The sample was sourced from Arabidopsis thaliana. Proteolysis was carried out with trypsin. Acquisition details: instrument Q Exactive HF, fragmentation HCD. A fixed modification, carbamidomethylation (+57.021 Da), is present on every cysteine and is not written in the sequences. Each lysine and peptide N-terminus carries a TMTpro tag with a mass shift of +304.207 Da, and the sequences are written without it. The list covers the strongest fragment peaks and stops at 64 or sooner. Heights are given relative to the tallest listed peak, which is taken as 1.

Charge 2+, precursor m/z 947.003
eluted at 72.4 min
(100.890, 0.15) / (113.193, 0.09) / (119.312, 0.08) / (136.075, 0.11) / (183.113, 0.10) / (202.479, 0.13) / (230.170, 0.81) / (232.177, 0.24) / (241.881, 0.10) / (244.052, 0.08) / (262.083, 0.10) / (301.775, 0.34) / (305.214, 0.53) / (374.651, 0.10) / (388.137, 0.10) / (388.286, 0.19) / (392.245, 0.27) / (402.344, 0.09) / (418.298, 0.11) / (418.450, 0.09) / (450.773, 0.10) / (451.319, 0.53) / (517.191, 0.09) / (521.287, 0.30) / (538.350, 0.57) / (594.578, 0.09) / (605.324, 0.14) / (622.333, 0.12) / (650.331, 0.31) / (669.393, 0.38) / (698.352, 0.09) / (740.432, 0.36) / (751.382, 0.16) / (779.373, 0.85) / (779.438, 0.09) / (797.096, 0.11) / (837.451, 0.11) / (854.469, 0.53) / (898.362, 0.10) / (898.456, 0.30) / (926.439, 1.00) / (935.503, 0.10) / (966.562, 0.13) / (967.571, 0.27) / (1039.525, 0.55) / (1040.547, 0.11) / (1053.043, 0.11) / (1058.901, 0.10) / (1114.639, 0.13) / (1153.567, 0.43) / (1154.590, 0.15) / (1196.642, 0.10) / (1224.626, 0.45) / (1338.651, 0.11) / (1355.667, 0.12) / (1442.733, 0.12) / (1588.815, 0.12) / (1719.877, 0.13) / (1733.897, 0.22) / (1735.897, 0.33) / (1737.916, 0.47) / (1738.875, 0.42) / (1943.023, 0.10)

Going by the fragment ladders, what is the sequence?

In neutral form, the 2+ precursor at m/z 947.003 has a mass of 1891.991 Da.

Start at 19.018 (water plus a proton) and follow the y series from the C-terminus:
y1 451.319: +432.301 = K(+304.21)
y2 538.350: +87.031 = S
y3 669.393: +131.043 = M
y4 740.432: +71.039 = A
y5 854.469: +114.037 = N
y7 1114.639: +260.170 = a gap that fits F + L/I (order open)
From the last y ion up to MH+: 778.36 = a stretch that the mass alone does not identify

The b-ion series, read from the N-terminus, with a start of 1.007 (one proton):
b1 392.245: +391.238 = S with the terminal +304.21
b2 521.287: +129.042 = E
b3 650.331: +129.044 = E
b4 779.373: +129.042 = E
b5 926.439: +147.066 = F
b6 1039.525: +113.086 = L/I
b7 1153.567: +114.042 = N

The match is SEEEFINAMSK (calculated mass 1891.985 Da). Caveat: nothing in these steps tells L from I.

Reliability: almost certain
Explained peaks: 451.319 (y1); 538.350 (y2); 669.393 (y3); 740.432 (y4); 854.469 (y5); 1114.639 (y7); 622.333 (y8^2); 751.382 (y10^2); 392.245 (b1); 521.287 (b2); 650.331 (b3); 779.373 (b4); 926.439 (b5); 1039.525 (b6); 1153.567 (b7); 837.451 (y5-NH3); 388.137 (internal EEE); 305.214 (whole tag)